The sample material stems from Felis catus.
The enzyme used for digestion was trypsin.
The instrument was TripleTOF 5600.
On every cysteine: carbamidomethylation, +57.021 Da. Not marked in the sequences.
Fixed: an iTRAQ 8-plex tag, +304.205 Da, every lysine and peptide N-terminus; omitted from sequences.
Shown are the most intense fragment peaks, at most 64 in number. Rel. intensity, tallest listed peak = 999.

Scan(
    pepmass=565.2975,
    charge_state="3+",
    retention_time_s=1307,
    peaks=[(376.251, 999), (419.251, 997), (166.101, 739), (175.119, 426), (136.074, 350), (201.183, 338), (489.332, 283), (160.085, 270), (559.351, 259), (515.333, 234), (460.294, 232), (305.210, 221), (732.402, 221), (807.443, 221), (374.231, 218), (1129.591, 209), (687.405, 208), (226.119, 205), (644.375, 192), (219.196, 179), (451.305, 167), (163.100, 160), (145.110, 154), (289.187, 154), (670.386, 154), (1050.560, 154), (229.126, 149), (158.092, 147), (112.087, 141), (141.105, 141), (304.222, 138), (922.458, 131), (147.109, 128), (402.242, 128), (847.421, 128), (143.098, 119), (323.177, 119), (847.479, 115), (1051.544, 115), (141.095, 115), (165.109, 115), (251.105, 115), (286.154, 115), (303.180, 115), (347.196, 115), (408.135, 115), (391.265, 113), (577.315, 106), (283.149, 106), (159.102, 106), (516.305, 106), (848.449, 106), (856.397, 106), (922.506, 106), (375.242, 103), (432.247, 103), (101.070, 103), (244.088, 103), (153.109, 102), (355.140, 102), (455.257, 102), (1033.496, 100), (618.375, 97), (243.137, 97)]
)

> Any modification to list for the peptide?
Negative.

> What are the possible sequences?
NPQQDYELVQR (99%)

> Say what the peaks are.
imm Q (101.070) | imm R-NH3 (112.087) | imm Y (136.074) | y1-NH3 (158.092) | y1 (175.119) | y2-NH3 (286.154) | y2 (303.180) | a1 (391.265) | y3 (402.242) | b1 (419.251) | y4 (515.333) | b2 (516.305) | b3 (644.375) | y6 (807.443) | y7 (922.458) | b6-NH3 (1033.496)

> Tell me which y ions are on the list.
y1, y2, y3, y4, y6 and y7.

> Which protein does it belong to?
Mitogen-activated protein kinase kinase kinase kinase (MAP4K5, A0ABI7WPI5), residues 15 to 25.